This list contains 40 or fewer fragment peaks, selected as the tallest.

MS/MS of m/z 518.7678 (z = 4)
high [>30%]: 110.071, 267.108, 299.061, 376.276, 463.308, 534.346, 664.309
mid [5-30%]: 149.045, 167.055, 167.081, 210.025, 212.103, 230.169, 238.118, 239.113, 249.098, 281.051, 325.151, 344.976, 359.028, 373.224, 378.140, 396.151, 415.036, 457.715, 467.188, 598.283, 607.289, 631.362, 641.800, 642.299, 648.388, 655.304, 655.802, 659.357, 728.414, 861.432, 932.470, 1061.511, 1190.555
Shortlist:
1. HEEAPGHRPTTNPNASK[+229.1629]: almost certain, 99%
Theoretical neutral mass: 2071.0398 Da | Mass error: +1.1 ppm | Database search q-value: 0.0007 | Neutral mass: 2071.042 Da | Stretches of unproven order: H1-E2, P5-R8, P9-T11
Peak labels: Imm-H at 110.071 | y2 at 463.308 | b12 2+ at 664.309 | y1 at 376.276 | y3 at 534.346 | b2 at 267.108 | b4 at 467.188 | y4 at 648.388 | a2 at 239.113 | b3-H2O at 378.140 | y4-NH3 at 631.362 | NP internal at 212.103 | b11-H2O 2+ at 598.283 | b3 at 396.151 | b2-H2O at 249.098 | cleaved tag at 230.169 | b11 2+ at 607.289 | b12-NH3 2+ at 655.802 | b8 2+ at 457.715 | y5-NH3 at 728.414 | b12-H2O 2+ at 655.304 | y5 2+ at 373.224

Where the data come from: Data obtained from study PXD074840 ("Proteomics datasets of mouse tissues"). Sample origin: Mus musculus. Sample conditions: strain: C57BL/6N; sex: male and female mixed in TMT set. The protease used was trypsin. Precursors were fragmented using HCD; instrument: Orbitrap Exploris 240.